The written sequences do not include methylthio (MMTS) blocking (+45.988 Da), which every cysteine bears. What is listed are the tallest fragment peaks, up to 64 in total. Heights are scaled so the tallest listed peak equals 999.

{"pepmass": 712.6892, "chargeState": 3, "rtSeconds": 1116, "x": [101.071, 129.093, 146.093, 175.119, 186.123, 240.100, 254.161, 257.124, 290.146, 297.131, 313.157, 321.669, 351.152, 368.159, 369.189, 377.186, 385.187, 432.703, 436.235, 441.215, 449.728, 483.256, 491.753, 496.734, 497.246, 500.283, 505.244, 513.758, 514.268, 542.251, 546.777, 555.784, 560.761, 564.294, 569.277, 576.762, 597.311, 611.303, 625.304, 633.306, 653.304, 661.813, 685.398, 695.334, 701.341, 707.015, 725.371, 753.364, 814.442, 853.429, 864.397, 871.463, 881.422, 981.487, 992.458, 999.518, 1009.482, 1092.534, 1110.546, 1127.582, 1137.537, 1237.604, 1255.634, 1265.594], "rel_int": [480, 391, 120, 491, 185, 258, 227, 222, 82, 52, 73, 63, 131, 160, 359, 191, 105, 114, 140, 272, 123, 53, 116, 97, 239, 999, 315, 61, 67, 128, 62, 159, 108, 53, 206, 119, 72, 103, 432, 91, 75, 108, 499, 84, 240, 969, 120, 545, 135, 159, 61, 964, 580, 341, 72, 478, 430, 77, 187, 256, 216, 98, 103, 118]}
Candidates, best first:
* RPDQQQQQQQGEGKPIDR	confident, 99%
Chemical formula: C86H142N32O32 | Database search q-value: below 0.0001 | Precursor neutral mass: 2135.046 Da
Labelled peaks: 101.07 (imm Q); 175.12 (y1); 186.12 (int. GK); 254.16 (b2); 257.12 (int. QQ); 290.15 (y2); 313.16 (b5++); 369.19 (b3); 377.19 (b6++); 432.70 (b7-NH3++); 436.24 (y8++); 441.22 (b7++); 483.26 (y4-NH3); 491.75 (y9-NH3++); 496.73 (b8-NH3++); 497.25 (b4); 500.28 (y4); 505.24 (b8++); 555.78 (y10-NH3++); 560.76 (b9-NH3++); 564.29 (y10++); 569.28 (b9++); 597.31 (a5); 625.30 (b5); 633.31 (b10++); 653.30 (b11-NH3++); 661.81 (b11++); 685.40 (y6); 707.02 (precursor-NH3+++); 725.37 (a6); 753.36 (b6); 814.44 (y7); 853.43 (a7); 864.40 (b7-NH3); 871.46 (y8); 881.42 (b7); 981.49 (a8); 992.46 (b8-NH3); 999.52 (y9); 1009.48 (b8); 1110.55 (y10-NH3); 1127.58 (y10); 1137.54 (b9); 1237.60 (a10); 1255.63 (y11); 1265.59 (b10)

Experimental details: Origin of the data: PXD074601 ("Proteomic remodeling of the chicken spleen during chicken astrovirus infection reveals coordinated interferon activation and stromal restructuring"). The sample comes from Gallus gallus. The sample: strain: specific-pathogen-free White Leghorn; material: spleen; time: 4 days post-infection. Proteolysis: trypsin. Data were collected on Q Exactive.